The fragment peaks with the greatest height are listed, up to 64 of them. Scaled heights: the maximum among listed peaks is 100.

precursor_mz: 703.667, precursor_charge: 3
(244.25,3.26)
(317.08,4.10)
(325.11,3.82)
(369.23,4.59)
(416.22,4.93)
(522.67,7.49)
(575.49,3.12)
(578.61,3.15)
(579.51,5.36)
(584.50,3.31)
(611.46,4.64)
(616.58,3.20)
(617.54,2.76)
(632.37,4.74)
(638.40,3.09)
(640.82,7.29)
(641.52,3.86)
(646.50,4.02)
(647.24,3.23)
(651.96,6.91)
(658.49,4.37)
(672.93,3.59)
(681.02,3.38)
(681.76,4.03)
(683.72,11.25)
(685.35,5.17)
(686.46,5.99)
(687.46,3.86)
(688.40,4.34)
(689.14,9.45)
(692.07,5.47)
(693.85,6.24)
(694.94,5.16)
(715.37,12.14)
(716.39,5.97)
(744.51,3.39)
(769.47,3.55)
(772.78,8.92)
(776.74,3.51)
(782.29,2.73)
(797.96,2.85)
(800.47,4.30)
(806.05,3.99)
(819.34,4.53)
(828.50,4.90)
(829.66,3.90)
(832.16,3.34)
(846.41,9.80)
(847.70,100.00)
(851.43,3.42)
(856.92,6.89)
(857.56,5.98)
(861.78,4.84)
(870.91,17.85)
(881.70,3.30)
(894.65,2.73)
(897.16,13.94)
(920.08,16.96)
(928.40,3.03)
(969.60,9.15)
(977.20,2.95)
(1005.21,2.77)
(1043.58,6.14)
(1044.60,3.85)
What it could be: unidentified

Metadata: Species: Mus musculus. Experimental condition: strain: 4T1; material: extracellular vesicles; treatment: vehicle (cremophor); time: 72 h; medium: EV-depleted medium with 5% FBS. Instrument of acquisition: LTQ Orbitrap Elite. Low-resolution MS/MS; allow 0.5 m/z on fragment masses.